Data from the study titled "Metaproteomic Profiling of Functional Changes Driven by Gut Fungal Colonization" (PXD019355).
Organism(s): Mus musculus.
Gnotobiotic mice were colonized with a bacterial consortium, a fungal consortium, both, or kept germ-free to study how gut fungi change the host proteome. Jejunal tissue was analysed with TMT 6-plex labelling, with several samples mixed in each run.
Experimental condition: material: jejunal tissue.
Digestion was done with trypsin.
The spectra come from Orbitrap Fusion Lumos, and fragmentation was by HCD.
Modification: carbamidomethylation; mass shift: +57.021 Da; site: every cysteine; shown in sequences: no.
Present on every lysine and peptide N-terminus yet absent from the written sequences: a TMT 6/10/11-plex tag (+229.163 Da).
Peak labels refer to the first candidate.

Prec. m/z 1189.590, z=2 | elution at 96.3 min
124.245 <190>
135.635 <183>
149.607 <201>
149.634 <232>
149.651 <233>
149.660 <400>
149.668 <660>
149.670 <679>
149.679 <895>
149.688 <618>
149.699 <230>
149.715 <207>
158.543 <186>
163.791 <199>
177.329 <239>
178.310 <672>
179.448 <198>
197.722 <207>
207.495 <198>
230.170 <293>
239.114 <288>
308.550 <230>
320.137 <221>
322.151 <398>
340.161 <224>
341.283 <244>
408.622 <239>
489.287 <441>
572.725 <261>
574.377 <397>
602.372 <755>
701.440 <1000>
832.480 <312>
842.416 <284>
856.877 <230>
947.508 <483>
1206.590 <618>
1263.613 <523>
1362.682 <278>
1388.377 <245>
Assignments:
  489.287 b3+
  602.372 b4+
  701.440 b5+
  832.480 b6+
  947.508 b7+
  1206.590 b10+
  1263.613 b11+
  1362.682 b12+
  842.416 b15-H2O++
  574.377 a4+
  322.151 internal-THT-H2O
  340.161 internal-THT
  230.170 tag ion
Likeliest peptide: TTGIVMDSGDGVTHTVPIYEG
How sure: high
PTMs: only the fixed ones
Formula: C100[13C]4H165N24[15N]O36S
Intensity explained: 41%
Bond coverage: 8 of 20
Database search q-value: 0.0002
Measured neutral mass: 2377.165 Da